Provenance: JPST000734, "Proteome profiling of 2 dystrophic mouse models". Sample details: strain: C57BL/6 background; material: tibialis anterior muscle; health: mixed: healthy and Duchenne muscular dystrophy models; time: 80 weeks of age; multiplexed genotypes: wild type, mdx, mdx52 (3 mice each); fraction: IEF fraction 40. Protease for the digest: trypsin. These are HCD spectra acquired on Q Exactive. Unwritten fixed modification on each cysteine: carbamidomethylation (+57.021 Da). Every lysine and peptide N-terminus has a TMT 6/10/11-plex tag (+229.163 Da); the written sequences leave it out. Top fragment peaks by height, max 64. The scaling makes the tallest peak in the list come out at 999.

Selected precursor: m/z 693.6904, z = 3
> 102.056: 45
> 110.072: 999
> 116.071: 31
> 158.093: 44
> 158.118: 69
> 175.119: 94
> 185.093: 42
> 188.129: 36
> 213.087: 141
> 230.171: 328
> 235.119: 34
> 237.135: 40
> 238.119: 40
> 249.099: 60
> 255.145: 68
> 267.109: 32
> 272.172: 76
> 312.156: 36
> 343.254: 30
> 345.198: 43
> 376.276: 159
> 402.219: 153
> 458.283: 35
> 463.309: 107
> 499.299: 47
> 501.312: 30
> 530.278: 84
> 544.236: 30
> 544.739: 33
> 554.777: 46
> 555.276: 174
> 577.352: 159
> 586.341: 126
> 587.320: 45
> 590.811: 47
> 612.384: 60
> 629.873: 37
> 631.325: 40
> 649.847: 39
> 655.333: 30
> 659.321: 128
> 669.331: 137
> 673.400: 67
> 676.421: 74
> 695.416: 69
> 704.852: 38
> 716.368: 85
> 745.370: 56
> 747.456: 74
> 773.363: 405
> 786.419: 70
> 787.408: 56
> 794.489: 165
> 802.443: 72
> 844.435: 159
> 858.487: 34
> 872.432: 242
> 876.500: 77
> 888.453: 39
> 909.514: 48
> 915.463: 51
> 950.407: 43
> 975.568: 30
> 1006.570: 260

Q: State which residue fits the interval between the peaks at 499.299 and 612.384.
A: The two peaks differ by 113.085; this matches leucine or isoleucine (L/I), residue mass 113.084.

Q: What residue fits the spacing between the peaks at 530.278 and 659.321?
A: For a gap of 129.043, the match is glutamate (E), with residue mass 129.043.

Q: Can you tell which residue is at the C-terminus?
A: Residue: arginine (R).

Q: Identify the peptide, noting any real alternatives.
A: GDQENVHPDVM[+15.9949]LVQPR (0.99)

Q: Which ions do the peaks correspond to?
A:
H immonium	110.07
b5	773.36
tag ion	230.17
y9-64	1006.57
b6	872.43
y7-64	794.49
a6	844.44
b2	402.22
b4	659.32
y1	175.12
b3	530.28
y2	272.17
y6-64	695.42
y2-17	255.15
y5	612.38
a5	745.37
y8-64	909.51
y4	499.30
E immonium	102.06
y1-17	158.09
a4	631.33
int PDV	312.16
y7	858.49

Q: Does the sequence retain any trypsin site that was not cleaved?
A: There are none.

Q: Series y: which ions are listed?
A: y1, y2, y4, y5 and y7.

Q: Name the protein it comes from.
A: Importin subunit beta-1 (Kpnb1, P70168), residues 778 to 793.

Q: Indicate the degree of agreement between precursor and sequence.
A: A theoretical m/z of 693.6879 puts the error at +3.6 ppm.